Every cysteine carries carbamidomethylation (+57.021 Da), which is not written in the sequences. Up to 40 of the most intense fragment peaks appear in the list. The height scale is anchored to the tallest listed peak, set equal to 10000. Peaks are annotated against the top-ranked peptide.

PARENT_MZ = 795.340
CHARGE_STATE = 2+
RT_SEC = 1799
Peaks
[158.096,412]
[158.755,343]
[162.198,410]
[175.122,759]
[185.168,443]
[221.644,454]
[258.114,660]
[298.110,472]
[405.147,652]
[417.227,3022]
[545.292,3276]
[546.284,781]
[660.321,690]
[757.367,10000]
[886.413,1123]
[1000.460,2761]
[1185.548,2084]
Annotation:
y1 +R	175.122
y4 +GGQ	417.227
y5 +Q	545.292
y6 +D	660.321
y7 +P	757.367
y8 +E	886.413
y9 +N	1000.460
y11 +GQ	1185.548
b3 +AGE	258.114
b4 +M[Oxidation]	405.147
y1-NH3	158.096
Best candidate: AGEM[Oxidation]GQNEPDQGGQR - 0.90
Mods: oxidation on M4; Elemental formula: C60H96N22O27S; Intensity explained: 90%; Protein: 3-hydroxyacyl-CoA dehydrogenase type-2 (HSD17B10, Q99714); Location: 133-147; Precursor neutral mass: 1588.665 Da

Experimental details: Material from Homo sapiens was analysed. For these spectra the fragmentation method was HCD.